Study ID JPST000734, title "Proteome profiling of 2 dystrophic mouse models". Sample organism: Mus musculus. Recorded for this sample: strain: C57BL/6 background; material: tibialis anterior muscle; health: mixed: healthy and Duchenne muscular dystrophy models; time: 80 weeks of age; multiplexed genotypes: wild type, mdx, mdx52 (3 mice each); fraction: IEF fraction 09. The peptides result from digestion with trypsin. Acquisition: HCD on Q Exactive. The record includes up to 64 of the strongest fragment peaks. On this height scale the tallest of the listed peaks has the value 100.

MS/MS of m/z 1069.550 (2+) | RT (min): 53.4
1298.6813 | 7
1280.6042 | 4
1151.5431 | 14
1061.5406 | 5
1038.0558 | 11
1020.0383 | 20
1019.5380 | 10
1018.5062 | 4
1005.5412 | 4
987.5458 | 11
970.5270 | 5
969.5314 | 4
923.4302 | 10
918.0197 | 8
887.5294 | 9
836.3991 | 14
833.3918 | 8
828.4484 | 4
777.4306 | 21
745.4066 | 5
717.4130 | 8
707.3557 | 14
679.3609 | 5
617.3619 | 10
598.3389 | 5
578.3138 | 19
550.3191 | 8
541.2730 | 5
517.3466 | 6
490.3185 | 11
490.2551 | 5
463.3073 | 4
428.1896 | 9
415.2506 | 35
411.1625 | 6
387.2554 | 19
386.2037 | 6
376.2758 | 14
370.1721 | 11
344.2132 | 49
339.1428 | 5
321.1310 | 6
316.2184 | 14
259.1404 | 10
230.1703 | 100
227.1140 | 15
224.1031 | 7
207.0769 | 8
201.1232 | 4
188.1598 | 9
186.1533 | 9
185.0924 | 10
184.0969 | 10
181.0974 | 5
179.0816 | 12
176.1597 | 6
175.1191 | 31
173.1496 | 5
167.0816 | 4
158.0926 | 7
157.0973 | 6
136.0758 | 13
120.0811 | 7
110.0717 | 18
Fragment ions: y1 +R = 175.1191; y4 +TLK(succ) = 617.3619; y7 +QLE = 987.5458; b1 +(tmt)-N = 344.2132; b2 +A = 415.2506; b3 +Y = 578.3138; b4 +E = 707.3557; b5 +E = 836.3991; b6 +S = 923.4302; b8 +LD = 1151.5431; y1-NH3 = 158.0926; y2-NH3 = 386.2037; y7-H2O = 969.5314; y7-NH3 = 970.5270; b7-H2O = 1018.5062; a1 = 316.2184; a2 = 387.2554; a3 = 550.3191; a4 = 679.3609; Y immonium = 136.0758; tag ion = 230.1703
Call: (tmt)-NAYEESLDQLETLK(succ)R 90%
Mods: a TMT 6/10/11-plex tag on the N-terminus and succinylation on K14
Chemical formula: C89[13C]4H149N22[15N]O34